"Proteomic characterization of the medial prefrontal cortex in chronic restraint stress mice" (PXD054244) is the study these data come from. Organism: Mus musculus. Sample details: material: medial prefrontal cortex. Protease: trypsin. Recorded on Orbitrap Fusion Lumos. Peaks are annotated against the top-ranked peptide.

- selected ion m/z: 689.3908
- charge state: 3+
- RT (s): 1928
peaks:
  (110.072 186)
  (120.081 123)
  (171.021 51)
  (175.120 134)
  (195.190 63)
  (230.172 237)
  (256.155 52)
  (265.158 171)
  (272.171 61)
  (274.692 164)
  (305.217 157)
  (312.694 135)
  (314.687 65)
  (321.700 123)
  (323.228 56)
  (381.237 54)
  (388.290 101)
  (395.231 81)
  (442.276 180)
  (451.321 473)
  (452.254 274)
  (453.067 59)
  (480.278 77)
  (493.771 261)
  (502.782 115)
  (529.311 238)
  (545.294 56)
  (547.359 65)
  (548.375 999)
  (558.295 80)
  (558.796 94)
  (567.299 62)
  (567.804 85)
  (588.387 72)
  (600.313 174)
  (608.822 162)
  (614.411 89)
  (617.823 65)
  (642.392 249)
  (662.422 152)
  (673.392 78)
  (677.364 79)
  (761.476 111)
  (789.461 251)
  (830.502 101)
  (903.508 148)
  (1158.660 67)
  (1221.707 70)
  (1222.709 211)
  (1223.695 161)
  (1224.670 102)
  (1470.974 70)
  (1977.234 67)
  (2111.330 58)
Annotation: 451.321 -> y1 +K(tmtpro); 548.375 -> y2 +P; 274.692 -> y2^2; 662.422 -> y3 +N; 761.476 -> y4 +V; 442.276 -> b1 +(tmtpro)-H; 529.311 -> b2 +S; 265.158 -> b2^2; 642.392 -> b3 +L; 321.700 -> b3^2; 789.461 -> b4 +F; 395.231 -> b4^2; 903.508 -> b5 +N; 452.254 -> b5^2; 502.782 -> b6^2 +T; 567.299 -> b7^2 +E; 617.823 -> b8^2 +T; 256.155 -> b2-H2O^2; 312.694 -> b3-H2O^2; 493.771 -> b6-H2O^2; 558.295 -> b7-H2O^2; 558.796 -> b7-NH3^2; 608.822 -> b8-H2O^2; 110.072 -> imm. H; 120.081 -> imm. F; 305.217 -> tag ion; 567.804 -> b7^2+i
Sequence: (tmtpro)-HSLFNTETAVNPK(tmtpro) [99%]
Modifications: a TMTpro tag on the N-terminus and a TMTpro tag on K13; Precursor mass error: +2.5 ppm; Matched intensity: 68%; Backbone bonds with an ion: 12 of 12; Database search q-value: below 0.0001; Taxon: Mus musculus; Order taken from the database: none